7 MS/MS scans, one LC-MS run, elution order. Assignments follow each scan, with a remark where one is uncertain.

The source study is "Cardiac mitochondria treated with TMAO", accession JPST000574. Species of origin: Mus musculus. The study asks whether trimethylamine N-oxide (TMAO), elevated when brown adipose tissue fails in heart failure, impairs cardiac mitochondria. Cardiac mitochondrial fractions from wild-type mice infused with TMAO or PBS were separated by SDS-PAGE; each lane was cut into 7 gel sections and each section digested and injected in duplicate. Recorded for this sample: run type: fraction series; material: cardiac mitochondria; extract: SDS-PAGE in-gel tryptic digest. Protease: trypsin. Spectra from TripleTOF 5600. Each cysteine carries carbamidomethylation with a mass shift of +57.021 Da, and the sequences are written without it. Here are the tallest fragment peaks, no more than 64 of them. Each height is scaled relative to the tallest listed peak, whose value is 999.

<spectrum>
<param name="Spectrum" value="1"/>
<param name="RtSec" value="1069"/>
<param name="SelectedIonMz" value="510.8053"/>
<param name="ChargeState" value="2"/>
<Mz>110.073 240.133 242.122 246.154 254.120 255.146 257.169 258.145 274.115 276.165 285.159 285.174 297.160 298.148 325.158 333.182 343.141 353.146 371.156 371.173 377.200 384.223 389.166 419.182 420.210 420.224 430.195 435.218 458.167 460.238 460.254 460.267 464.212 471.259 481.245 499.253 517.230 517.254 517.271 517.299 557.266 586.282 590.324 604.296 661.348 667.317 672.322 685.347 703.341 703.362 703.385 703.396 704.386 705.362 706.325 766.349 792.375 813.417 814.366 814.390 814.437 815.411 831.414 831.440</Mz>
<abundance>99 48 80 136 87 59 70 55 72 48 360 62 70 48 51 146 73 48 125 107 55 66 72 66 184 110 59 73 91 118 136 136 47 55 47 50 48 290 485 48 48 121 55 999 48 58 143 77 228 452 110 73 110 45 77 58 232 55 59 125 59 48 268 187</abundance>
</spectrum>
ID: unknown

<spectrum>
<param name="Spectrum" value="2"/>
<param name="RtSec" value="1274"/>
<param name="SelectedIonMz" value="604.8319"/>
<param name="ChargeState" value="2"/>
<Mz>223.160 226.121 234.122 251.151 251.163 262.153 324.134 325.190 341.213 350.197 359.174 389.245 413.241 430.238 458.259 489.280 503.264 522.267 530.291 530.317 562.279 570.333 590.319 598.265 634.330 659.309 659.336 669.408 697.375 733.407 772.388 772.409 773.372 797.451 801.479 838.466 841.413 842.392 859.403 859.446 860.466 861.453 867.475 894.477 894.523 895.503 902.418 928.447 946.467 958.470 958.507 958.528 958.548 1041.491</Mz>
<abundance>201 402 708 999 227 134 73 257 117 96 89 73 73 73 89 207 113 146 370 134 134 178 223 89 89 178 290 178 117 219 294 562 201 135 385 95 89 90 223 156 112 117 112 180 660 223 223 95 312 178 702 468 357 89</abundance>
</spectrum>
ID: LHPQVLQAM(ox)R (probable, 90%)
Modified residues: oxidation on M9
Explained intensity: 19%
Fragment ions: 251.151 -> b2+, 458.259 -> b4-H2O+, 570.333 -> y5-CH4SO+, 634.330 -> y5+, 733.407 -> y6+, 861.453 -> y7+, 958.507 -> y8+

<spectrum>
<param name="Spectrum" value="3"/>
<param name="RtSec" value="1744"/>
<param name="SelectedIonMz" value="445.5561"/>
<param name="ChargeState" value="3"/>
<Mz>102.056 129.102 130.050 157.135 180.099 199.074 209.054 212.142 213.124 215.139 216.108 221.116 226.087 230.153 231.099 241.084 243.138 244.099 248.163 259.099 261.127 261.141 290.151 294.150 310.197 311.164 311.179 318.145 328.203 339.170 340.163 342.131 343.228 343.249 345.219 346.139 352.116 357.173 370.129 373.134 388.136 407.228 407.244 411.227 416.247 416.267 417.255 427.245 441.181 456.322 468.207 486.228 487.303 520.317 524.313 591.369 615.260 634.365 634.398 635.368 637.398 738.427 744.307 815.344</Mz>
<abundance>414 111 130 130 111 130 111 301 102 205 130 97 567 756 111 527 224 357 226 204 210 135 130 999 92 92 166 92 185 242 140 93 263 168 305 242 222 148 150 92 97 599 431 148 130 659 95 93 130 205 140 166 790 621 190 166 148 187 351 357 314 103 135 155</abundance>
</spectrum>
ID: ENLEEEAIIM(ox)K (secure, 99%)
Modified residues: oxidation on M10
Explained intensity: 32%
Fragment ions: 102.056 -> a1+, 129.102 -> y1-H2O+, 230.153 -> y2-CH4SO+, 294.150 -> y2+, 339.170 -> b3-H2O+, 357.173 -> b3+, 388.136 -> internal EEE, 407.228 -> y3+, 456.322 -> y4-CH4SO+, 468.207 -> b4-H2O+, 486.228 -> b4+, 520.317 -> y4+, 615.260 -> b5+, 744.307 -> b6+, 815.344 -> b7+

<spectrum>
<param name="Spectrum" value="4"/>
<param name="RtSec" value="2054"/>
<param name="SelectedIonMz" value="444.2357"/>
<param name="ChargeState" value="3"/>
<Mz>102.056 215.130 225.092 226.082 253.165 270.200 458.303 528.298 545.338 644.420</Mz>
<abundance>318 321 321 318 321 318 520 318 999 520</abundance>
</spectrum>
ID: DSQNLEVSGLLR (probable, 90%)
Modified residues: none
Explained intensity: 55%
Fragment ions: 102.056 -> immonium E, 458.303 -> y4+, 545.338 -> y5+, 644.420 -> y6+

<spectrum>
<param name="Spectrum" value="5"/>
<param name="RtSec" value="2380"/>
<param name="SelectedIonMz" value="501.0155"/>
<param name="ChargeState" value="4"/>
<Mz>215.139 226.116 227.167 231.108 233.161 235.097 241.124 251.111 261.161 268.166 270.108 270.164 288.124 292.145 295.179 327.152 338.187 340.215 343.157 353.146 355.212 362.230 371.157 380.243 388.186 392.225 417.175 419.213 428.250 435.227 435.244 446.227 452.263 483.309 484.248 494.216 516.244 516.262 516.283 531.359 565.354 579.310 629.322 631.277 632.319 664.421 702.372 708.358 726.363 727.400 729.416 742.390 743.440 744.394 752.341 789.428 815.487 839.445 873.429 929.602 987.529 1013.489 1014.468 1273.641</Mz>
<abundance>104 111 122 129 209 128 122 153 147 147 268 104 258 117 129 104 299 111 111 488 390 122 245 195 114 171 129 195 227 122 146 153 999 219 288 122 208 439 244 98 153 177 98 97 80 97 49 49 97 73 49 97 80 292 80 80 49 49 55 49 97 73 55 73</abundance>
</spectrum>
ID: IFPGDTILETGEVIPPM(ox)R (probable, 90%)
Modified residues: oxidation on M17
Explained intensity: 30%
Fragment ions: 233.161 -> a2+, 261.161 -> b2+, 355.212 -> y3-CH4SO+, 419.213 -> y3+, 452.263 -> y4-CH4SO+, 516.262 -> y4+, 629.322 -> y11++, 664.421 -> y6-CH4SO+, 727.400 -> y13-H2O++, 744.394 -> b7+, 839.445 -> y7-H2O+, 1273.641 -> b12+

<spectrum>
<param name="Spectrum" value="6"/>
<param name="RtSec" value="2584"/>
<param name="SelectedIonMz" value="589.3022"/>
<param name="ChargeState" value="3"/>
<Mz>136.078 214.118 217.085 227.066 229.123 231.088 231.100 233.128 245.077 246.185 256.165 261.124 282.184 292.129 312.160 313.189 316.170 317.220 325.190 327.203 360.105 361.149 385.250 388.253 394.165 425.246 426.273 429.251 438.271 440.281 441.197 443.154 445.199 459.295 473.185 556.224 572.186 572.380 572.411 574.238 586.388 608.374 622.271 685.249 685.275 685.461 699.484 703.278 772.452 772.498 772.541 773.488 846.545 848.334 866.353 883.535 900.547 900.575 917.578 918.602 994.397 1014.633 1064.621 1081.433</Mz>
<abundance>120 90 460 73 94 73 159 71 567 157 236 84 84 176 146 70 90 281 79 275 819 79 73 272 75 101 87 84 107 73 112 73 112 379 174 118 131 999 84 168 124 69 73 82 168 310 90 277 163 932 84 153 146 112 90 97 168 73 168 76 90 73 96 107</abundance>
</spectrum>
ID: DEDITEYQSILAAAVK (secure, 99%)
Modified residues: none
Explained intensity: 71%
Fragment ions: 136.078 -> immonium Y, 214.118 -> internal AAA, 217.085 -> a2+, 227.066 -> b2-H2O+, 231.100 -> internal TE, 245.077 -> b2+, 246.185 -> y2+, 256.165 -> internal LAA, 292.129 -> internal YQ, 313.189 -> internal AAAV, 317.220 -> y3+, 327.203 -> internal LAAA, 360.105 -> b3+, 388.253 -> y4+, 394.165 -> internal TEY, 459.295 -> y5+, 473.185 -> b4+, 556.224 -> b5-H2O+, 572.380 -> y6+, 574.238 -> b5+, 685.275 -> b6-H2O+, 685.461 -> y7+, 703.278 -> b6+, 772.498 -> y8+, 848.334 -> b7-H2O+, 866.353 -> b7+, 883.535 -> y9-NH3+, 900.547 -> y9+, 994.397 -> b8+, 1081.433 -> b9+

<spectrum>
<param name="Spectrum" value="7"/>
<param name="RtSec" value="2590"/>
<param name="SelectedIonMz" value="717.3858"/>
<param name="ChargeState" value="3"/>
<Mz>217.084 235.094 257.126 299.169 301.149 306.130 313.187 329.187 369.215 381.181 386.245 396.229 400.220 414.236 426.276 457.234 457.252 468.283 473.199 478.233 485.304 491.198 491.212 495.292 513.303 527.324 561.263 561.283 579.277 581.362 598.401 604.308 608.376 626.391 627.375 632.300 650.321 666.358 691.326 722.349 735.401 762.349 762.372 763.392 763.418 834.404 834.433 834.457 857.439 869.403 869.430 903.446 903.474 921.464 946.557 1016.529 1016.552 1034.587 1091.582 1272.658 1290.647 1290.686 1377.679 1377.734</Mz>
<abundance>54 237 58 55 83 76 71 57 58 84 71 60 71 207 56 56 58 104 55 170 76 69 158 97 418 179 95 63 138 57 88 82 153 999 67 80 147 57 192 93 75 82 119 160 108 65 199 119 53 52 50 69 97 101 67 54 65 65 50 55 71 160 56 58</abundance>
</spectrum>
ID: VTGAALIPPPGETALASLGQASE (probable, 90%)
Modified residues: none
Explained intensity: 47%
Fragment ions: 217.084 -> y2-H2O+, 235.094 -> y2+, 257.126 -> internal GQA, 306.130 -> y3+, 313.187 -> internal GAAL, 329.187 -> b4+, 381.181 -> internal PPGE, 400.220 -> b5+, 473.199 -> y5-H2O+, 478.233 -> internal PPPGE, 491.212 -> y5+, 495.292 -> b6-H2O+, 513.303 -> b6+, 579.277 -> internal PPPGET, 604.308 -> y6+, 608.376 -> b7-H2O+, 626.391 -> b7+, 691.326 -> y7+, 762.372 -> y8+, 857.439 -> y9-H2O+